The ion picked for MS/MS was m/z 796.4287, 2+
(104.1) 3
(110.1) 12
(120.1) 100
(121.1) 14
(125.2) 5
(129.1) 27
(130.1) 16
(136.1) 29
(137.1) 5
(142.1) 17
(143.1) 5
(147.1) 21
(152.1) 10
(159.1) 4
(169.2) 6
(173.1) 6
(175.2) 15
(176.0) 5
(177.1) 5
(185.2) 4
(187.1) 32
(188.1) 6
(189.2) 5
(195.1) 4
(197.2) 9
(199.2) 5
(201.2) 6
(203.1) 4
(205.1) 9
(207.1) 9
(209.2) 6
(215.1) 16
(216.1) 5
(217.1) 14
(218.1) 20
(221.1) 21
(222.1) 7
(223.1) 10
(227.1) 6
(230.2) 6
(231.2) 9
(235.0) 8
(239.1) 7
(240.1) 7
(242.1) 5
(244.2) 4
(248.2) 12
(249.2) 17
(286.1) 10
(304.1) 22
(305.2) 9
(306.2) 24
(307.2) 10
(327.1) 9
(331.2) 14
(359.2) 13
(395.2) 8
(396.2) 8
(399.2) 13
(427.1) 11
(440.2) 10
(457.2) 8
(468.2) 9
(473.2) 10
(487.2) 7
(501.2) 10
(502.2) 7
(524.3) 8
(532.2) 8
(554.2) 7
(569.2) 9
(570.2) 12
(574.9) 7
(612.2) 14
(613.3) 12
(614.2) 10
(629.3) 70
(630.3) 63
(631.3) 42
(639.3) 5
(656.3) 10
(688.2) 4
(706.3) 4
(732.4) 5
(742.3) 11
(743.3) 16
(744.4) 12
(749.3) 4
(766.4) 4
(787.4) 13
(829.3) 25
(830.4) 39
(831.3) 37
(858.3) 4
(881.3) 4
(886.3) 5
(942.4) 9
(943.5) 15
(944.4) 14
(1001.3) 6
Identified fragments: y1 +K = 147.1 | y2 +A = 218.1 | y6 = 706.3 | b2 +SR = 244.2 | b3 +D = 359.2 | b6 +PSL = 656.3 | b8 +MV = 886.3 | y1-H2O = 129.1 | y2-NH3 = 201.2 | b2-NH3 = 227.1 | b6-NH3 = 639.3 | y3 or a3 = 331.2 | Imm-M = 104.1 | Imm-F = 120.1
Candidate: SRDPSLMVDFILAK
Confidence: 99%
Theoretical neutral mass: 1590.8440 Da
Precursor error: -0.7 ppm
Explained intensity: 18%
Cleavages seen: 6 of 13
Order not fixed by the main ion series: S1-R2, P4-L6, M7-V8, D9-L12

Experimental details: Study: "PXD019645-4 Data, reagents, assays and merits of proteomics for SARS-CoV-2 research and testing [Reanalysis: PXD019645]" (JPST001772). Proteolysis was carried out with trypsin. The data come from Orbitrap Fusion Lumos. The fragment scans are low resolution (about ±0.5 m/z).